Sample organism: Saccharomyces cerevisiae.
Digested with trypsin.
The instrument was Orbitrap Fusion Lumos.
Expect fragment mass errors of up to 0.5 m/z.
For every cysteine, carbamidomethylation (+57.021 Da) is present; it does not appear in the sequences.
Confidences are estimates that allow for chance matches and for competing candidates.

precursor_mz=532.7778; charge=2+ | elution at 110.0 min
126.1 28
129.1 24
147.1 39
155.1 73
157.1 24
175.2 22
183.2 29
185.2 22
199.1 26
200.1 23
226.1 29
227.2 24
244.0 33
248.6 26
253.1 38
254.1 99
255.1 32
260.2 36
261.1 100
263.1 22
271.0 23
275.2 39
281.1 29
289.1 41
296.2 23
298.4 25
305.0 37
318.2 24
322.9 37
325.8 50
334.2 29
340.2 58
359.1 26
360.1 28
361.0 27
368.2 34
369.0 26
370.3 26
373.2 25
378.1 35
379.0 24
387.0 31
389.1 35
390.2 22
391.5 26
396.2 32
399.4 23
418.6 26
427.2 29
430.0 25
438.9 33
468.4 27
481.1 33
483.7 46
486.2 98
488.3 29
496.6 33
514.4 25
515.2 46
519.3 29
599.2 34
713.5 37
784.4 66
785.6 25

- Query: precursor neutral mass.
  A neutral mass of 1063.541 Da follows from (m/z − 1.00728) × 2.

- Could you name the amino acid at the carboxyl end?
  K = lysine.

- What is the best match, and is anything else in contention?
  {"S[+79.9663]LANLPELK": "near certain"}

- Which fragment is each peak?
  y1-H2O: 129.1
y1: 147.1
a2: 253.1
b3-H3PO4: 254.1
y2: 260.2
b2-H2O: 263.1
b2: 281.1
b4-H3PO4: 368.2
y3: 389.1
precursor-H3PO4^2: 483.7
y4: 486.2
y5: 599.2
y6: 713.5
y7: 784.4
y7 13C: 785.6

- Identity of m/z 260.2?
  The m/z 260.2 peak is y2, meaning the last 2 residues (LK), charge 1+.

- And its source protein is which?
  Transcriptional regulatory protein DEP1 (DEP1, P31385), residues 61 to 69.

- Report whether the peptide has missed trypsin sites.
  No missed sites.